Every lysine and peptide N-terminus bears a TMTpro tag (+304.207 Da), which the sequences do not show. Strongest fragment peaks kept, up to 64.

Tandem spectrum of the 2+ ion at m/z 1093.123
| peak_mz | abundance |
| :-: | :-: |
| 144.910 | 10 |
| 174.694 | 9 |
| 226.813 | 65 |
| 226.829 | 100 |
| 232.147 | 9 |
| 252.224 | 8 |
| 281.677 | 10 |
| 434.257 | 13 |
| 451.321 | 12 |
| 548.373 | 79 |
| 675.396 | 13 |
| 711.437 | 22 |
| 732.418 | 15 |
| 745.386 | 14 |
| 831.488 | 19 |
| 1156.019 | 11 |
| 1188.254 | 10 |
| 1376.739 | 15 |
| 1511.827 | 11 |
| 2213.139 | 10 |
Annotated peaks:
ion	m/z
y2	548.373
y3	711.437
b5	831.488
b4	732.418
b3	675.396
b1	434.257
y1	451.321
Peptide call: EIQGVSTENLVYPK
Assignment confidence: 0.99
Modifications: only the fixed ones
Chemical formula: C86[13C]14H163N19[15N]4O30
Theoretical neutral mass: 2184.2287 Da
Matched intensity: 38%
Bonds covered: 7 of 13
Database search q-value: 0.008
From protein: Outer membrane beta-barrel domain-containing protein (Bd0829, Q6MPL9)
Species: Bdellovibrio bacteriovorus
Order not fixed by the main ion series: I2-Q3, S6-V11

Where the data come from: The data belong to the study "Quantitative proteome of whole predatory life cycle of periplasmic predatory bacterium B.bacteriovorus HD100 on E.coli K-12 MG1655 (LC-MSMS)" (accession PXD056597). The biological material was derived from Bdellovibrio bacteriovorus HD100. Sample details: strain: HD100 and K-12 MG1655; material: cell pellet; genotype: wild type; medium: Ca/HEPES buffer. Proteins were subjected to digestion with trypsin. These spectra were measured on Orbitrap Fusion Lumos.